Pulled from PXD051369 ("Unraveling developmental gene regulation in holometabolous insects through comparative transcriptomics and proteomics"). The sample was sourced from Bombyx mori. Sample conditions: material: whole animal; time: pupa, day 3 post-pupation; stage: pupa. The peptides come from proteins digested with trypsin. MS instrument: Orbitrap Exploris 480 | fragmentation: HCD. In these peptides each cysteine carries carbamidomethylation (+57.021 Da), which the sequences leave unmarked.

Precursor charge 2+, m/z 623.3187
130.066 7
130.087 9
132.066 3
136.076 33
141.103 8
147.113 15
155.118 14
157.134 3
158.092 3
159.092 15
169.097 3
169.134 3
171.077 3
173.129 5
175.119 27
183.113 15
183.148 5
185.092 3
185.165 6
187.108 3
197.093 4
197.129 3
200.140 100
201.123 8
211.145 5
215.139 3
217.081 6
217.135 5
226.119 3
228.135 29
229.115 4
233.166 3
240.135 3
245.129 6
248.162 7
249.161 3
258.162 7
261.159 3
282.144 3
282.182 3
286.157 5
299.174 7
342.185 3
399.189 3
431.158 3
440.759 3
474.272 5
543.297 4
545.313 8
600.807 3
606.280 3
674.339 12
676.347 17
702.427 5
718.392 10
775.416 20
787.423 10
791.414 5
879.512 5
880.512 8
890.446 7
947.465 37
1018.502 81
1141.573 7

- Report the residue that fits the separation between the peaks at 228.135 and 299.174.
  The interval measures 71.039 and matches alanine (A), residue mass 71.037.

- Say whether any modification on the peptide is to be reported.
  No, nothing to report.

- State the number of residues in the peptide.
  12 residues in total.

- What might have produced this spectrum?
  NIAGDVMAALDR (0.99)

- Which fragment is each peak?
  158.092 (y1-NH3); 175.119 (y1); 200.140 (a2); 228.135 (b2); 282.144 (b3-NH3); 299.174 (b3); 474.272 (y4); 676.347 (y6); 775.416 (y7); 890.446 (y8); 947.465 (y9); 1018.502 (y10)

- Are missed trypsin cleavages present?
  Count: 0.

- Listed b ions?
  b2 and b3.